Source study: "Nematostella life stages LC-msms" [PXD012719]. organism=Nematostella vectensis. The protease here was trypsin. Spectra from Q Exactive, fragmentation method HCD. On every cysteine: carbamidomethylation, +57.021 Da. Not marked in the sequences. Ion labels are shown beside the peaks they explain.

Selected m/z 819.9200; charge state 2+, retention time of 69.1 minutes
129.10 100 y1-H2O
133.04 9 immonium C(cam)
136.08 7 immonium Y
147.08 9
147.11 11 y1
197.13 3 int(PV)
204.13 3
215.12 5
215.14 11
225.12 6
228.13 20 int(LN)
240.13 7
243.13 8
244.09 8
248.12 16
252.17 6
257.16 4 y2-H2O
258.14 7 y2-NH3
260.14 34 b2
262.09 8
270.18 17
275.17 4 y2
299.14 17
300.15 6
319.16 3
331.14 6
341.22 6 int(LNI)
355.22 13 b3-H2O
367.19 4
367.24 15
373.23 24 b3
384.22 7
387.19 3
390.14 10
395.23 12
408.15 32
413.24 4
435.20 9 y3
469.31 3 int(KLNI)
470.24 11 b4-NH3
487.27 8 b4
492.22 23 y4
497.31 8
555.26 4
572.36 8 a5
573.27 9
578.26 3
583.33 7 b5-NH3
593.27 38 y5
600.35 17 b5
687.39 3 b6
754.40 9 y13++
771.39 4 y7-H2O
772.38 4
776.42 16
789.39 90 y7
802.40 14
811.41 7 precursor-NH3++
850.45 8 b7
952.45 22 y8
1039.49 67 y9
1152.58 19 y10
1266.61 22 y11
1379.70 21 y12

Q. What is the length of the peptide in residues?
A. 14 residues.

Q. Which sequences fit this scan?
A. MKLNISYPVTGCQK
Assignment confidence: 0.99

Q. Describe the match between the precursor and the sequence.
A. The expected m/z is 819.9207, making the error -0.9 ppm.

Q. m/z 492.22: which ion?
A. That peak, m/z 492.22, is y4: the last 4 residues (GCQK), charge 1+.